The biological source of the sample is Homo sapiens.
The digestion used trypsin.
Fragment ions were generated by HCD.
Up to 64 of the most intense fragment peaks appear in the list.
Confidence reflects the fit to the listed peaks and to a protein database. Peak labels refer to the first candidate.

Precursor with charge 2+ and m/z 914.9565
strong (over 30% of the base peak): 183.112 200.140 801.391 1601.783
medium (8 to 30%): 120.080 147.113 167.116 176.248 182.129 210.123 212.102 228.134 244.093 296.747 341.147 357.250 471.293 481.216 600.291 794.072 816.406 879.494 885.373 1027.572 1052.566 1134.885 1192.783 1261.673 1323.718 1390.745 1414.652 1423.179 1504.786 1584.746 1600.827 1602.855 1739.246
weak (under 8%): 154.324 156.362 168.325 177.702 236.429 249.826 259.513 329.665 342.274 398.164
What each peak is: 147.113 (y_1), 357.250 (y_3), 471.293 (y_4), 1601.783 (y_13), 801.391 (y_13 2+), 228.134 (b_2), 1584.746 (y_13-NH3), 210.123 (b_2-H2O), 200.140 (a_2), 212.102 (internal-NP), 120.080 (immonium F)
Possible peptides:
1. QVPN(deam)ESFFNFFNPLK (weak, 55%)
2. QVPNESFFN(deam)FFNPLK (very weak, 35%)
Localization is not certain.
Protein: Nucleosome assembly protein 1-like 4 (NAP1L4, Q99733)
Organism: Homo sapiens